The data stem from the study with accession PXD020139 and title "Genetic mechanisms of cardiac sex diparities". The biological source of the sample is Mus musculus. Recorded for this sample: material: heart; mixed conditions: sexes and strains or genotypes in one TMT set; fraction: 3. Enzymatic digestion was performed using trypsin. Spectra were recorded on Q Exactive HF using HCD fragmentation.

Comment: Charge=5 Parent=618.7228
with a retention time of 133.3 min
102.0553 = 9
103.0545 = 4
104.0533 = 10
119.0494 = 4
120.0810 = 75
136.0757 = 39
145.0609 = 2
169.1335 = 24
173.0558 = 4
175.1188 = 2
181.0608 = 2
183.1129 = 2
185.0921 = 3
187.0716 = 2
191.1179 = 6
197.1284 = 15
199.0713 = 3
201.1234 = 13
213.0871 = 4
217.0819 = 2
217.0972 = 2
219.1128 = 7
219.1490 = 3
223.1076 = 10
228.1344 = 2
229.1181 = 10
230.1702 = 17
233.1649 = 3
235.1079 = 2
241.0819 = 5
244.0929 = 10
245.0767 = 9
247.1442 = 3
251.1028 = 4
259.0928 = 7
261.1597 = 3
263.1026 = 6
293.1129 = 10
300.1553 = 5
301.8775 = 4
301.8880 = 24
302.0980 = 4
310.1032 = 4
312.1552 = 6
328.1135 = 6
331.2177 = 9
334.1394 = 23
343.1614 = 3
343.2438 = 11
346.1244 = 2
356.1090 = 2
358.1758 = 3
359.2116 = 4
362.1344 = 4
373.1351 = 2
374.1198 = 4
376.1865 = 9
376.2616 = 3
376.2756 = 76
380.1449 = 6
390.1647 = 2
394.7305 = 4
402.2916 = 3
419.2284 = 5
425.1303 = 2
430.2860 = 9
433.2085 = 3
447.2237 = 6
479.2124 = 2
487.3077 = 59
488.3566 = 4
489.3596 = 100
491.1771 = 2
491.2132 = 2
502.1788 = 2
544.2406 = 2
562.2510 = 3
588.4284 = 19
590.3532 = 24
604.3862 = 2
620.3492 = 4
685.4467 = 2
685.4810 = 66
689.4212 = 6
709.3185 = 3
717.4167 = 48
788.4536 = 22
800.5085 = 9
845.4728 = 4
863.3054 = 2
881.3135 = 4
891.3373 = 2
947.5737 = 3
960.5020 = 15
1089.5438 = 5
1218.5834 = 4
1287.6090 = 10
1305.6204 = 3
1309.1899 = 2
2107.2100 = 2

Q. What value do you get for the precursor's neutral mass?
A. Mass (neutral) 3088.578 Da, computed as (m/z − 1.00728) × 5.

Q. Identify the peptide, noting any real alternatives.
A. (tmt)-TVGMVAGDEESYEVFADLFDPVIK(tmt) [0.99]

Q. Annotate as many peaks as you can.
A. 489.3596 = y(2) | 376.2756 = y(1) | 120.0810 = imm. F | 685.4810 = y(4) | 487.3077 = b(3) | 717.4167 = b(5) | 136.0757 = imm. Y | 169.1335 = internal PV-CO | 334.1394 = internal FAD | 788.4536 = b(6) | 588.4284 = y(3) | 230.1702 = tag ion | 197.1284 = internal PV | 960.5020 = b(8) | 201.1234 = internal EV-CO | 343.2438 = y(4)^2 | 223.1076 = internal SY-CO | 1287.6090 = b(11)-H2O | 293.1129 = internal YE | 104.0533 = imm. M | 229.1181 = internal EV | 244.0929 = internal AGD | 800.5085 = y(5) | 245.0767 = internal DE | 331.2177 = b(1) | 376.1865 = internal EVF | 430.2860 = b(2) | 102.0553 = imm. E | 259.0928 = internal EE | 219.1128 = internal FA | 312.1552 = internal DPV | 328.1135 = internal EES-H2O | 689.4212 = a(5) | 447.2237 = internal EVFA | 380.1449 = internal ESY | 191.1179 = internal FA-CO | 263.1026 = internal FD | 241.0819 = internal EE-H2O | 1089.5438 = b(9) | 300.1553 = internal ADL | 362.1344 = internal ESY-H2O | 213.0871 = internal DP | 251.1028 = internal SY | 173.0558 = internal GD | 845.4728 = b(7) | 1218.5834 = b(10) | 374.1198 = internal DEE | 302.0980 = internal GDE | 233.1649 = internal LF-CO | 358.1758 = internal EVF-H2O | 947.5737 = y(6) | 1305.6204 = b(11) | 185.0921 = internal DP-CO | 343.1614 = internal VAGD | 247.1442 = internal VF | 261.1597 = internal LF | 402.2916 = a(2) | 219.1490 = internal VF-CO | 199.0713 = internal ES-H2O | 433.2085 = internal VFAD | 346.1244 = internal EES | 491.2132 = internal DLFD | 228.1344 = internal VAG | 217.0819 = internal ES | 235.1079 = internal FD-CO | 187.0716 = internal AD | 479.2124 = internal SYEV | 145.0609 = internal GD-CO | 373.1351 = internal AGDE | 356.1090 = internal DEE-H2O

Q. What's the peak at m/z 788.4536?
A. m/z 788.4536, ion b(6), the first 6 residues (TVGMVA), charge 1+.

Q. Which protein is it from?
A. Creatine kinase S-type, mitochondrial (Ckmt2, Q6P8J7), residues 105 to 128.

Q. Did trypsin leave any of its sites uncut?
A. No site was missed.